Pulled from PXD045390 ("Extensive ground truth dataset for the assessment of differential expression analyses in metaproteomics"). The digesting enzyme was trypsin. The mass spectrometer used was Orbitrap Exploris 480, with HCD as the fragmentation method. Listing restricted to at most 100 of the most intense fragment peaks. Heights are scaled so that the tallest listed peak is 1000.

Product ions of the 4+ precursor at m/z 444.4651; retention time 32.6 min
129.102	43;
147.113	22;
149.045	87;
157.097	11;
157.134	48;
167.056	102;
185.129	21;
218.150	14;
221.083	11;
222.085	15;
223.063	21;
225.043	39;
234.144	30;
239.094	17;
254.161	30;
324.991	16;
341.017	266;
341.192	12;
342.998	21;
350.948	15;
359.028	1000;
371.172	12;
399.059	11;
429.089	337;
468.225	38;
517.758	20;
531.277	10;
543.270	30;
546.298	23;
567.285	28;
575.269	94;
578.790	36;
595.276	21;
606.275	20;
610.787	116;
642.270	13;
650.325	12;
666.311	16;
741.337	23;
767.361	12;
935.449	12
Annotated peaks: 129.102 [y(1)-H2O], 147.113 [y(1)], 222.085 [b(4)²⁺], 234.144 [y(2)], 371.172 [b(8)²⁺], 468.225 [y(10)²⁺], 517.758 [y(11)²⁺], 567.285 [y(12)²⁺], 606.275 [y(6)], 642.270 [b(7)], 741.337 [b(8)], 935.449 [y(10)]
Candidates: {"TM[+15.9949]GHAGAVVSGGKGDAESK": "90%"}
Molecular formula: C71H119N23O28S
Calculated monoisotopic mass: 1773.8316 Da
Cleavages seen: 7 of 18
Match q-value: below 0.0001
Neutral mass: 1773.831 Da
Probable second peptide in the scan: RPSPETAM[+15.9949]TEAK [z=3] - 218.150 [y(2)], 254.161 [b(2)], 341.192 [b(3)], 595.276 [y(5)], 666.311 [y(6)], 767.361 [y(7)]